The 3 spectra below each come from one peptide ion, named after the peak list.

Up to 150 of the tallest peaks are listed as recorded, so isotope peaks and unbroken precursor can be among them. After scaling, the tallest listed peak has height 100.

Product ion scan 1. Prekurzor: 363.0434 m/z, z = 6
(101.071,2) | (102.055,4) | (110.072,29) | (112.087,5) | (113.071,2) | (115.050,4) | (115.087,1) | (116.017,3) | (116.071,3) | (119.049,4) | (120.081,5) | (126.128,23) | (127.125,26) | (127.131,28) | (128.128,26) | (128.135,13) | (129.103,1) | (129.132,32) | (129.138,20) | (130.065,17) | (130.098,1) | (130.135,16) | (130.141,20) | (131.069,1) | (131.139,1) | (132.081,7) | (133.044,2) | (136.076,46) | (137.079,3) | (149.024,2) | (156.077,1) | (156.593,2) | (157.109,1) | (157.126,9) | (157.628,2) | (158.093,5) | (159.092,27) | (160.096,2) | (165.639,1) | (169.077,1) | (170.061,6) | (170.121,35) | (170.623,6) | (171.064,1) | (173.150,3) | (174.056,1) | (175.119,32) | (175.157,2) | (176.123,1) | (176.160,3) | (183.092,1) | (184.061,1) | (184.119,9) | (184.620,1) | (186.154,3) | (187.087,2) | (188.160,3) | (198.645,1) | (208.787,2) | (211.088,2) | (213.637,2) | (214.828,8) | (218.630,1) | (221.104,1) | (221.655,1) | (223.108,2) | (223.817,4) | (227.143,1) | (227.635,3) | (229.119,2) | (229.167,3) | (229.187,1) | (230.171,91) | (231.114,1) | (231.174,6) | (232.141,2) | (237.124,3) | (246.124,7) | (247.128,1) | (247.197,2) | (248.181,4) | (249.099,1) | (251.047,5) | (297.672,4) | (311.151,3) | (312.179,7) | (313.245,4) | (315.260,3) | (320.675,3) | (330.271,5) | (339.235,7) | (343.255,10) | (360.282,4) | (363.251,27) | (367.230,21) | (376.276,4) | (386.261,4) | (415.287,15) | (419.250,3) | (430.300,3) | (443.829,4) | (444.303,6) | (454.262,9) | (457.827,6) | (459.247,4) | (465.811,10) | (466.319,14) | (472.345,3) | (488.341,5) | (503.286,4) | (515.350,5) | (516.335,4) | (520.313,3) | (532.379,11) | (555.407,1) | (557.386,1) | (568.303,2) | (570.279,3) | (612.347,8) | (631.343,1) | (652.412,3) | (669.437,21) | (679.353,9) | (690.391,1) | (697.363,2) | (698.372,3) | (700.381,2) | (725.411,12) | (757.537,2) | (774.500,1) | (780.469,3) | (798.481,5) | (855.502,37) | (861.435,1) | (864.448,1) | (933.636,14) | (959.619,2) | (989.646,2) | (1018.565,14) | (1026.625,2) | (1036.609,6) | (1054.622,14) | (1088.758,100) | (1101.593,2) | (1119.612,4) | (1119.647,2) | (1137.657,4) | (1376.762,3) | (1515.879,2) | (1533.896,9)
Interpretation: [+229.1629]-HSWGK[+229.1629]TYGEHK[+229.1629]R [99%]
Protein's organism: Homo sapiens; Observed mass: 2172.217 Da
What each peak is: 175.12 = y1 | 532.38 = y2 | 669.44 = y3 | 223.82 = y3^3+ | 798.48 = y4 | 855.50 = y5 | 1018.57 = y6 | 1119.61 = y7 | 1533.90 = y9 | 367.23 = b1 | 184.12 = b1^2+ | 454.26 = b2 | 227.64 = b2^2+ | 320.68 = b3^2+ | 697.36 = b4 | 1054.62 = b5 | 157.11 = y1-H2O | 158.09 = y1-NH3 | 515.35 = y2-NH3 | 652.41 = y3-NH3 | 780.47 = y4-H2O | 419.25 = y5-H2O^2+ | 1101.59 = y7-H2O | 1515.88 = y9-H2O | 218.63 = b2-H2O^2+ | 679.35 = b4-H2O | 1036.61 = b5-H2O | 1137.66 = b6-H2O | 339.24 = a1 | 612.35 = a3 | 1026.63 = a5 | 415.29 = internal GK[+229.1629] | 516.34 = internal GK[+229.1629]T | 102.06 = imm(E) | 110.07 = imm(H) | 112.09 = imm(R-NH3) | 136.08 = imm(Y) | 159.09 = imm(W) | 230.17 = cleaved tag | 126.13 = reporter | 127.13 = reporter | 127.13 = reporter | 128.13 = reporter | 128.14 = reporter | 129.13 = reporter | 129.14 = reporter | 130.14 = reporter | 130.14 = reporter | 131.14 = reporter | 137.08 = imm(Y) iso1 | 160.10 = imm(W) iso1 | 176.12 = y1 iso1 | 184.62 = b1^2+ iso1 | 231.17 = cleaved tag iso1

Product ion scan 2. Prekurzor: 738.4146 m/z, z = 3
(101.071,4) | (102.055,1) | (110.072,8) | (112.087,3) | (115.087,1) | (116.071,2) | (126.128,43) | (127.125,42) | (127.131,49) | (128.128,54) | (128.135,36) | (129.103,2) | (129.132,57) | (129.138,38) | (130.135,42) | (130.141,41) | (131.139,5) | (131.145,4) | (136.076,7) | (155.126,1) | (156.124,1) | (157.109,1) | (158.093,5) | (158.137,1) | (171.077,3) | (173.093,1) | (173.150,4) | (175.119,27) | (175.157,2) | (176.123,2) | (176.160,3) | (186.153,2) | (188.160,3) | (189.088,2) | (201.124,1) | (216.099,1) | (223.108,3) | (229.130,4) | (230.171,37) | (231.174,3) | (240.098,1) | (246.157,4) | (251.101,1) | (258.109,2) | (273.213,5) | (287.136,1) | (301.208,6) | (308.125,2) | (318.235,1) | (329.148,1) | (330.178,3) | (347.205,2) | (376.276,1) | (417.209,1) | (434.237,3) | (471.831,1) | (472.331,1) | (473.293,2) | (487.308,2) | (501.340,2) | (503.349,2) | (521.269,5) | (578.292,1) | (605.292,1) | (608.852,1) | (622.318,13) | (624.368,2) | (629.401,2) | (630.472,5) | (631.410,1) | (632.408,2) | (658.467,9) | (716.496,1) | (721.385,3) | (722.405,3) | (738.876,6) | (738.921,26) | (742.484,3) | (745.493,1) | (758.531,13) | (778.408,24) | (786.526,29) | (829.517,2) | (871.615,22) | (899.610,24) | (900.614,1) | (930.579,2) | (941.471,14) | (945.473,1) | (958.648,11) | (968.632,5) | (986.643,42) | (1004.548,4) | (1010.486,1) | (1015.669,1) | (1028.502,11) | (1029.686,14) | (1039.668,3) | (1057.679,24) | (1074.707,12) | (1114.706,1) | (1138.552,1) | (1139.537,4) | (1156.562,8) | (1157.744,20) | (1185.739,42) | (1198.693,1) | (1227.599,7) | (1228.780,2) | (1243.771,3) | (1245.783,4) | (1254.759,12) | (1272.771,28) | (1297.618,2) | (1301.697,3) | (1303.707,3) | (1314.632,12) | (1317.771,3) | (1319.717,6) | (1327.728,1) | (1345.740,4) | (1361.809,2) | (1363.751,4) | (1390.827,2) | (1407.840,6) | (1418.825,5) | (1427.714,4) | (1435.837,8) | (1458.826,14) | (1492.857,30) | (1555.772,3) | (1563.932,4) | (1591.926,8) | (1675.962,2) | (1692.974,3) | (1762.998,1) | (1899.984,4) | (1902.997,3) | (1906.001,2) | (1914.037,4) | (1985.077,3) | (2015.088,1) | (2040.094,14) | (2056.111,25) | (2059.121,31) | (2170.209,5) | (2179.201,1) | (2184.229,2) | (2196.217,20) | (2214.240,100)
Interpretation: [+229.1629]-AK[+229.1629]QLSAQSYGVTSSTAR [99%]
Protein's organism: Homo sapiens; Observed mass: 2212.222 Da
What each peak is: 175.12 = y1 | 246.16 = y2 | 347.21 = y3 | 434.24 = y4 | 521.27 = y5 | 622.32 = y6 | 721.39 = y7 | 778.41 = y8 | 941.47 = y9 | 1028.50 = y10 | 1156.56 = y11 | 1227.60 = y12 | 1314.63 = y13 | 1427.71 = y14 | 1555.77 = y15 | 301.21 = b1 | 658.47 = b2 | 786.53 = b3 | 899.61 = b4 | 986.64 = b5 | 1057.68 = b6 | 1185.74 = b7 | 1272.77 = b8 | 1435.84 = b9 | 1492.86 = b10 | 1591.93 = b11 | 1692.97 = b12 | 157.11 = y1-H2O | 158.09 = y1-NH3 | 229.13 = y2-NH3 | 330.18 = y3-NH3 | 417.21 = y4-NH3 | 605.29 = y6-NH3 | 1010.49 = y10-H2O | 1138.55 = y11-H2O | 1139.54 = y11-NH3 | 968.63 = b5-H2O | 1039.67 = b6-H2O | 1254.76 = b8-H2O | 273.21 = a1 | 630.47 = a2 | 758.53 = a3 | 871.62 = a4 | 958.65 = a5 | 1029.69 = a6 | 1157.74 = a7 | 1407.84 = a9 | 1563.93 = a11 | 171.08 = internal TS-H2O | 173.09 = internal TA | 189.09 = internal TS | 201.12 = internal LS | 216.10 = internal QS | 223.11 = internal SY-CO | 251.10 = internal SY | 287.14 = internal SAQ | 308.13 = internal SYG | 101.07 = imm(Q) | 112.09 = imm(R-NH3) | 136.08 = imm(Y) | 230.17 = cleaved tag | 126.13 = reporter | 127.13 = reporter | 127.13 = reporter | 128.13 = reporter | 128.14 = reporter | 129.13 = reporter | 129.14 = reporter | 130.14 = reporter | 130.14 = reporter | 131.14 = reporter | 131.15 = reporter | 176.12 = y1 iso1 | 231.17 = cleaved tag iso1 | 900.61 = b4 iso1

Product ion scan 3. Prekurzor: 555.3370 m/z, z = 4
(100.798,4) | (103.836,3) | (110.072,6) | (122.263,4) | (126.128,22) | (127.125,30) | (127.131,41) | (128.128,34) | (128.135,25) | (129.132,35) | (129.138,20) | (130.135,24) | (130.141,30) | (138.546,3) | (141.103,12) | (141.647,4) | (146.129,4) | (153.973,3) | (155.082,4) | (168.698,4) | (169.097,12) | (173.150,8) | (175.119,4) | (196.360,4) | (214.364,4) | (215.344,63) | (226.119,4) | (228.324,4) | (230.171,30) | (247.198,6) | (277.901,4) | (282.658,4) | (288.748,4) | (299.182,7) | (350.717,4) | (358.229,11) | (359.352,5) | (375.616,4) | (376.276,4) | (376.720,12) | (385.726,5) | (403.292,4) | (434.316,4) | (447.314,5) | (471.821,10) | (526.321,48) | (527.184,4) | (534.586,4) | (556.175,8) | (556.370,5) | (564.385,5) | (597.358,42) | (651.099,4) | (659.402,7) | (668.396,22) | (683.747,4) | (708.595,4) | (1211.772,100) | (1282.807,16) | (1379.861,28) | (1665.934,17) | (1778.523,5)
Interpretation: [+229.1629]-GAPAAATAPAPTAHK[+229.1629]AK[+229.1629] [90%]
Protein's organism: Homo sapiens; Observed mass: 2217.319 Da
What each peak is: 376.28 = y1 | 447.31 = y2 | 358.23 = b2 | 526.32 = b4 | 597.36 = b5 | 668.40 = b6 | 110.07 = imm(H) | 230.17 = cleaved tag | 126.13 = reporter | 127.13 = reporter | 127.13 = reporter | 128.13 = reporter | 128.14 = reporter | 129.13 = reporter | 129.14 = reporter | 130.14 = reporter | 130.14 = reporter

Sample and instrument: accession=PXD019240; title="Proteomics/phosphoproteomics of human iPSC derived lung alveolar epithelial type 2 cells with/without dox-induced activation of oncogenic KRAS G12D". The sample derives from Homo sapiens. The protease here was trypsin. The spectra were recorded on Q Exactive HF-X. Peaks come from MaxQuant's processed lists, in which most multiply charged fragments are given as 1+.